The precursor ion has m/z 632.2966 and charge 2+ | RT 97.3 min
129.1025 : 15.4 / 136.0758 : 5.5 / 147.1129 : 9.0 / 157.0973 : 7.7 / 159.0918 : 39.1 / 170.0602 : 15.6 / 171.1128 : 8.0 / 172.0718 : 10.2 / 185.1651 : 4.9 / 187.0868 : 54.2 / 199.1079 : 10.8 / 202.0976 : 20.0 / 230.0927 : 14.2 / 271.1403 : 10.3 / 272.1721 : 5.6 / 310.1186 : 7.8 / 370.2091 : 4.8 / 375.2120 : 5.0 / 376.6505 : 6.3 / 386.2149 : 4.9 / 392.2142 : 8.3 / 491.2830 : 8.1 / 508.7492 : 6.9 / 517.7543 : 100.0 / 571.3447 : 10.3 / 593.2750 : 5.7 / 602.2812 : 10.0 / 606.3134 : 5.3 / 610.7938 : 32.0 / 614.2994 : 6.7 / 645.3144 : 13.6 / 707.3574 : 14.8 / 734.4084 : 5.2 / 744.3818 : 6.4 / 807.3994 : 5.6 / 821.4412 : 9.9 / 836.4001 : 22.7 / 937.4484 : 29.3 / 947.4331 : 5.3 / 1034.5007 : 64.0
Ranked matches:
  (carb)-WPTETDVSSAK	near certain
PTMs: carbamylation on the N-terminus; Formula: C54H82N14O21; Mass error: +0.6 ppm; Cleavages seen: 8 of 10; Protein: Microtubule-associated protein 4 (MAP4, P27816); Precursor neutral mass: 1262.579 Da
Ion assignments: y1-H2O = 129.1025 | y1 = 147.1129 | immonium W = 159.0918 | PT-CO internal = 171.1128 | PT internal = 199.1079 | a1 = 202.0976 | b1 = 230.0927 | y4 = 392.2142 | y5 = 491.2830 | y10-H2O²⁺ = 508.7492 | y10²⁺ = 517.7543 | y6 = 606.3134 | y7 = 707.3574 | y8 = 836.4001 | y9 = 937.4484 | y10 = 1034.5007

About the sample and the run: The sample analysed here came from Homo sapiens. Sample details: material: cells; strain: 143B.TK- and its rho0 derivative (mixed); method: SILAC labelling, Q Exactive; silac mix: rho0 cells versus parental 143B.TK- cells. Digestion: trypsin. MS/MS fragmentation: HCD.